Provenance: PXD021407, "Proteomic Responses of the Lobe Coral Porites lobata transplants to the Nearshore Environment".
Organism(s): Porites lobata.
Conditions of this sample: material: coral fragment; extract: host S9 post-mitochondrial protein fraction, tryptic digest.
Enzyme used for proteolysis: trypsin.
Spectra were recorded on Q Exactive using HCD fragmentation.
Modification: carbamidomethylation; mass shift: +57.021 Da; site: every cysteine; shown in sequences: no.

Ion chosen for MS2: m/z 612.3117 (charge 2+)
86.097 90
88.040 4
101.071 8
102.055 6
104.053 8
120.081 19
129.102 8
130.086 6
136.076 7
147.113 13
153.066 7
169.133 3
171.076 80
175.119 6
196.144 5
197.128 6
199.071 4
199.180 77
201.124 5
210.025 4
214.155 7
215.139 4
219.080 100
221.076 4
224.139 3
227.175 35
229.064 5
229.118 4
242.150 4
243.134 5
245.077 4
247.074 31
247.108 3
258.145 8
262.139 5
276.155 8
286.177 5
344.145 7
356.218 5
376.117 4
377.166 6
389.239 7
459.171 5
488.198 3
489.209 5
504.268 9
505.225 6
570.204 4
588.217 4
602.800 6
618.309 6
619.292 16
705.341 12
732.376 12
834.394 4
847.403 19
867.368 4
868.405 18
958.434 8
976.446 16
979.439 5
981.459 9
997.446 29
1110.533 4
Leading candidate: LLEYSLQDDK (confidence 99%)
Mods: none
Chemical formula: C54H86N12O20
Explained intensity: 42%
Backbone bonds with an ion: 9 of 9
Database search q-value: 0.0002
Taxon: Porites lobata
Order not fixed by the main ion series: none
Interpreted peaks: y(1) (147.113) | y(2) (262.139) | y(3) (377.166) | y(4) (505.225) | y(5) (618.309) | y(6) (705.341) | y(7) (868.405) | y(8) (997.446) | y(9) (1110.533) | b(2) (227.175) | b(3) (356.218) | y(1)-H2O (129.102) | y(1)-NH3 (130.086) | y(4)-NH3 (488.198) | y(8)-H2O (979.439) | a(2) (199.180) | imm. L/I (86.097) | imm. D (88.040) | imm. Q (101.071) | imm. E (102.055) | imm. Y (136.076)
Probable second peptide in the scan: DMEDIDDIEK [z=2] - b(2) (247.074) | y(2) (276.155) | b(3) (376.117) | y(3) (389.239) | y(4) (504.268) | y(5) (619.292) | y(6) (732.376) | y(7) (847.403) | y(8) (976.446)